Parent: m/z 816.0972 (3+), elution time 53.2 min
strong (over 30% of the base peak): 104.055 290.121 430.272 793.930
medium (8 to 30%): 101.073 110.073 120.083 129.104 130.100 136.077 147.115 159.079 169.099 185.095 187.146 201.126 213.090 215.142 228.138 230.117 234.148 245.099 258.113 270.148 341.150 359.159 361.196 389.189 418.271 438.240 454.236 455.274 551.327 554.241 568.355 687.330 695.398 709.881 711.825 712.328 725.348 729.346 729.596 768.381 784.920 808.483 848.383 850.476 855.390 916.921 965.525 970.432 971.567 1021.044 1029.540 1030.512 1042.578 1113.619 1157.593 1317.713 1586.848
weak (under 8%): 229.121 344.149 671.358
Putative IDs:
  TGMVQETIPATGFAAYIHQPVSK - 0.99
Mods: none | Calculated mass: 2445.2362 Da | Bonds covered: 15 of 22 | Protein match: CAP-associated domain-containing protein (RAK27_16810, A0AAW9K3F6) | Measured neutral mass: 2445.270 Da
Peak assignments:
* 147.115 = y1
* 234.148 = y2
* 430.272 = y4
* 695.398 = y6
* 808.483 = y7
* 1042.578 = y9
* 1113.619 = y10
* 1317.713 = y12
* 709.881 = y13 2+
* 1586.848 = y15
* 793.930 = y15 2+
* 850.476 = y16 2+
* 965.525 = y18 2+
* 1029.540 = y19 2+
* 159.079 = b2
* 290.121 = b3
* 389.189 = b4
* 129.104 = y1-H2O
* 784.920 = y15-H2O 2+
* 1021.044 = y19-NH3 2+
* 361.196 = a4
* 169.099 = int(PA)
* 187.146 = int(TI-CO)
* 215.142 = int(TI)
* 228.138 = int(VQ)
* 230.117 = int(ATG)
* 258.113 = int(QE)
* 270.148 = int(PAT)
* 341.150 = int(QET-H2O)
* 359.159 = int(QET)
* 101.073 = Imm-Q
* 104.055 = Imm-M
* 110.073 = Imm-H
* 120.083 = Imm-F
* 136.077 = Imm-Y

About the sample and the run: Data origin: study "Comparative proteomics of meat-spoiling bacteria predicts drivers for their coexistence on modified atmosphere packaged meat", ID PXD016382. Sample details: material: bacterial cells; medium: meat simulation medium; time: exponential growth phase. The protease used was trypsin. Tandem mass spectra were obtained on Q Exactive HF-X by means of HCD fragmentation.